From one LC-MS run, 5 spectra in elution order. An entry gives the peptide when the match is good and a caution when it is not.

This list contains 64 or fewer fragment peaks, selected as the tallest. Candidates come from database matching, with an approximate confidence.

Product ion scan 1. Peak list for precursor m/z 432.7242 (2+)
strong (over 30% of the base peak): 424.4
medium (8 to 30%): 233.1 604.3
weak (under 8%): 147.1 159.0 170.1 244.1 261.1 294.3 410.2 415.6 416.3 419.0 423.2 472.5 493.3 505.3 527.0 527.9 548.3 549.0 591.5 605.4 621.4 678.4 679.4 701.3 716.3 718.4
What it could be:
* WGQQAFK: very likely, 85%
Theoretical neutral mass: 863.4290 Da
Explained peaks: 147.1 -> y1, 604.3 -> y5-NH3, 605.4 -> y5-NH3 13C, 621.4 -> y5, 678.4 -> y6, 679.4 -> y6 13C

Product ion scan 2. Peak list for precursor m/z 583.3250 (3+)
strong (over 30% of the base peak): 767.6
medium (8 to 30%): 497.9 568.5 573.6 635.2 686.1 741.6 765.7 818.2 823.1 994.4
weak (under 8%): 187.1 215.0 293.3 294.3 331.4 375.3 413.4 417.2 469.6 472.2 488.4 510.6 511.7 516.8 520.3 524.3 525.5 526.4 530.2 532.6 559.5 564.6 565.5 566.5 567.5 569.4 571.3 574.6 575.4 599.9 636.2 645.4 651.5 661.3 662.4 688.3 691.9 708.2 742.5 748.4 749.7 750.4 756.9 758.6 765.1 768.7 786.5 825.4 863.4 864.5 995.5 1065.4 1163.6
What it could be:
* ITYGDGTVKEVPLLSR: near certain, 99%
Theoretical neutral mass: 1746.9516 Da
Explained peaks: 215.0 -> b2, 375.3 -> y3, 417.2 -> b4-H2O, 568.5 -> y5-NH3, 569.4 -> y5-NH3 13C, 571.3 -> y10^2+, 573.6 -> b11-H2O^2+, 599.9 -> y11^2+, 686.1 -> y13^2+, 767.6 -> y14^2+, 818.2 -> y15^2+, 1163.6 -> b11

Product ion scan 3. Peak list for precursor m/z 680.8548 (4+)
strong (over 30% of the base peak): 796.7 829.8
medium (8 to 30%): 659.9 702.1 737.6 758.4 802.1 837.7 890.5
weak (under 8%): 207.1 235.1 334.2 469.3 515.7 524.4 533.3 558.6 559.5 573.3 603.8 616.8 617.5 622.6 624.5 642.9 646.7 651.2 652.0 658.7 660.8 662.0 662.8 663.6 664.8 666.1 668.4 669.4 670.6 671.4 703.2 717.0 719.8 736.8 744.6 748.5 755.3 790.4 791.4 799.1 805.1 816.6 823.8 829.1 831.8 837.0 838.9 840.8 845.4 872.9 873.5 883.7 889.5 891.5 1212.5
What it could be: unidentified

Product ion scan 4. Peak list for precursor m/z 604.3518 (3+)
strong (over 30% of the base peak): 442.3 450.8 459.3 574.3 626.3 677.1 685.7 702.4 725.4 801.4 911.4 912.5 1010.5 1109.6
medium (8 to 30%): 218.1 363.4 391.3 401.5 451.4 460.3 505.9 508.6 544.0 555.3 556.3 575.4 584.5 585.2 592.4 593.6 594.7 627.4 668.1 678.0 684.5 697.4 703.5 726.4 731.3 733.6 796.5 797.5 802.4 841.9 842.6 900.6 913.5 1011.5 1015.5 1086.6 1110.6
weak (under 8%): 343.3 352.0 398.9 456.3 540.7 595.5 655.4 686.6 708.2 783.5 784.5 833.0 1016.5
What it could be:
* RGIDLAVADVVKDLQAK: near certain, 99%
Theoretical neutral mass: 1810.0312 Da
Explained peaks: 218.1 -> y2, 352.0 -> y6^2+, 363.4 -> b7^2+, 398.9 -> b8^2+, 401.5 -> y7^2+, 442.3 -> b4, 450.8 -> y8^2+, 456.3 -> b9^2+, 459.3 -> y4, 460.3 -> y4 13C, 505.9 -> b10^2+, 508.6 -> y9^2+, 544.0 -> y10^2+, 555.3 -> b5 or b11^2+, 574.3 -> y5, 575.4 -> y5 13C, 584.5 -> y11-H2O^2+, 626.3 -> b6, 627.4 -> b6 13C, 677.1 -> b13^2+, 684.5 -> y6-H2O, 685.7 -> y13^2+, 697.4 -> a7, 702.4 -> y6, 703.5 -> y6 13C, 725.4 -> b7, 726.4 -> b7 13C, 733.6 -> b14^2+, 783.5 -> y7-H2O, 784.5 -> y7-NH3, 796.5 -> b8, 801.4 -> y7, 802.4 -> y7 13C, 833.0 -> b16^2+, 900.6 -> y8, 911.4 -> b9, 912.5 -> b9 13C, 1010.5 -> b10, 1011.5 -> b10 13C, 1015.5 -> y9, 1016.5 -> y9 13C, 1086.6 -> y10, 1109.6 -> b11, 1110.6 -> b11 13C

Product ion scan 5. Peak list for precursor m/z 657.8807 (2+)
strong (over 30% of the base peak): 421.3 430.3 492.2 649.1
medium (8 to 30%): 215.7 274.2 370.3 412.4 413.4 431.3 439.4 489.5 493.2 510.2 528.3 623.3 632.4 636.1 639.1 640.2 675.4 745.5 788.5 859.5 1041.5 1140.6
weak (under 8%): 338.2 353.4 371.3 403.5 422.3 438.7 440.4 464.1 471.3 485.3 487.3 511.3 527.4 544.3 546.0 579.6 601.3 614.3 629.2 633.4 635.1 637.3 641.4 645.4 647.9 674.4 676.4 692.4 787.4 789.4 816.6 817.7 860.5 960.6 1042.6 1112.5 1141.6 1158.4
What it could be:
* (pyro)-QLLTALFDRVR: near certain, 99%
Theoretical neutral mass: 1313.7456 Da
Explained peaks: 274.2 -> y2, 338.2 -> b3, 421.3 -> b4-H2O, 430.3 -> y3, 431.3 -> y3 13C, 438.7 -> y7^2+, 489.5 -> y8^2+, 492.2 -> b5-H2O, 510.2 -> b5, 511.3 -> b5 13C, 623.3 -> b6, 649.1 -> parent-H2O^2+, 674.4 -> y5-H2O, 675.4 -> y5-NH3, 676.4 -> y5-NH3 13C, 692.4 -> y5, 787.4 -> y6-H2O, 859.5 -> y7-NH3, 860.5 -> y7-NH3 13C, 1041.5 -> b9, 1042.6 -> b9 13C, 1140.6 -> b10, 1141.6 -> b10 13C

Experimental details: Digestion enzyme: trypsin. Fragmentation: CID; instrument: LTQ Orbitrap. MS2 resolution: low (0.5 m/z tolerance).